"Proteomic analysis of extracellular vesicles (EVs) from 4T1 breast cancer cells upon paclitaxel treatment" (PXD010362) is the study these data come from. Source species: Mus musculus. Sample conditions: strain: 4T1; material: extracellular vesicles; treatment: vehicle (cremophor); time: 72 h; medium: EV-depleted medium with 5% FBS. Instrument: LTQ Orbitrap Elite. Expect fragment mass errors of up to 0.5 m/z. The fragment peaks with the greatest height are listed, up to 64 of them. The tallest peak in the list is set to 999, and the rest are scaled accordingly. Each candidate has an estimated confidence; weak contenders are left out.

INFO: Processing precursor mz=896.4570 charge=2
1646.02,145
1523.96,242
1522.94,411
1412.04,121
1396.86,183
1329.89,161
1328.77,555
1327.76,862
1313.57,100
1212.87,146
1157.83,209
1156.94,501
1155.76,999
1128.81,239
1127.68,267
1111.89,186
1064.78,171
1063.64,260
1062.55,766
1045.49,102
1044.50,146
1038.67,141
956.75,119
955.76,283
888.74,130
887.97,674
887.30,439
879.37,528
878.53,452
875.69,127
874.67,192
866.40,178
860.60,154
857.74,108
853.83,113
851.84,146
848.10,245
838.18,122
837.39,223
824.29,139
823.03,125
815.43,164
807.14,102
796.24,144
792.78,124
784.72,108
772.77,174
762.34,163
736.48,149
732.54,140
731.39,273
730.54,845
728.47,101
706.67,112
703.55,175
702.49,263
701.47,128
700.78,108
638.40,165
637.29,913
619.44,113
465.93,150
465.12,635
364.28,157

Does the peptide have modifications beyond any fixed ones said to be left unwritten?
Yes, the peptide is modified: carbamidomethylation on C14.

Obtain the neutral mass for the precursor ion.
1790.899 Da, obtained as 2 × (m/z − 1.00728).

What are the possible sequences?
- LRPLSYPQTVGDTC[Carbamidomethyl]GK, 0.99

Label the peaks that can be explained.
y3 (364.28), y4 (465.12), y4 M+1 (465.93), y6 (637.29), y6 M+1 (638.40), a6 (702.49), b6 (730.54), b6 M+1 (731.39), y7 (736.48), y8 (837.39), precursor-H2O^2+ (887.30), b9-H2O (1038.67), y10-H2O (1044.50), y10 (1062.55), y10 M+1 (1063.64), a10 (1127.68), b10 (1155.76), b10 M+1 (1156.94), b11 (1212.87), b12 (1327.76), b12 M+1 (1328.77), y14 (1522.94), y14 M+1 (1523.96)

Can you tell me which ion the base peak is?
The peak at m/z 1155.76 is b10: the first 10 residues (LRPLSYPQTV), charge 1+.

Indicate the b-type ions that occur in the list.
b6, b10, b11 and b12.

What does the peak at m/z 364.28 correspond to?
m/z 364.28 is y3: the last 3 residues (CGK), charge 1+.

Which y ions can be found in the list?
y3, y4, y6, y7, y8, y10 and y14.